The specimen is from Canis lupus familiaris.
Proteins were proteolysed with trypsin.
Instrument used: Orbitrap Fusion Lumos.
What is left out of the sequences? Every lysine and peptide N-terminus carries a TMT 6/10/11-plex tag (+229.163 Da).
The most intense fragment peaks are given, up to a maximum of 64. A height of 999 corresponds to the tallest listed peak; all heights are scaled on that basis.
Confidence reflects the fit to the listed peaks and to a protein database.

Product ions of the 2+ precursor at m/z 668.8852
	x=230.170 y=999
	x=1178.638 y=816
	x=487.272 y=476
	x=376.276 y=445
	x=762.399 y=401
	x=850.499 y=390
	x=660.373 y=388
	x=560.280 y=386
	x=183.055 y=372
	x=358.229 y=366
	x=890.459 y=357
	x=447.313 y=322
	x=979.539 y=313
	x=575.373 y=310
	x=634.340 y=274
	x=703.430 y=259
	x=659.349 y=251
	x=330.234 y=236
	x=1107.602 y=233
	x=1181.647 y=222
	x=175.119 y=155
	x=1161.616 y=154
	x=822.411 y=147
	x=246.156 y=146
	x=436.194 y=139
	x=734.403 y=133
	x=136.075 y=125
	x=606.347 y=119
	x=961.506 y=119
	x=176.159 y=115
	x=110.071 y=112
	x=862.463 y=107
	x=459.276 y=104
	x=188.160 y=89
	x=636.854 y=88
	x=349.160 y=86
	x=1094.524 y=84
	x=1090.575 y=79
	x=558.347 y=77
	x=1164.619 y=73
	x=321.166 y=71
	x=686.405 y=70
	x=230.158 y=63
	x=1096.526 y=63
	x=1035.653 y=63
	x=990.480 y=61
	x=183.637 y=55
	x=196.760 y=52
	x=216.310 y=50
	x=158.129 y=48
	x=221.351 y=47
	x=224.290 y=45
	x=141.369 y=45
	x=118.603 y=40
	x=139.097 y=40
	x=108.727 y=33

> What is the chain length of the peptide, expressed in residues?
Peptide length = 7 residues.

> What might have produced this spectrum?
QEFQQAK, probability 0.99

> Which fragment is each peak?
whole tag = 230.170; a1 = 330.234; b1 = 358.229; y1 = 376.276; y2 = 447.313; a2 = 459.276; b2 = 487.272; y3-17 = 558.347; y3 = 575.373; a3 = 606.347; b3 = 634.340; parent-17(2+) = 660.373; y4-17 = 686.405; y4 = 703.430; a4 = 734.403; b4 = 762.399; y5 = 850.499; a5 = 862.463; b5 = 890.459; y6 = 979.539

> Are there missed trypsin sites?
None present.

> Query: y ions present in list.
y1, y2, y3, y4, y5 and y6.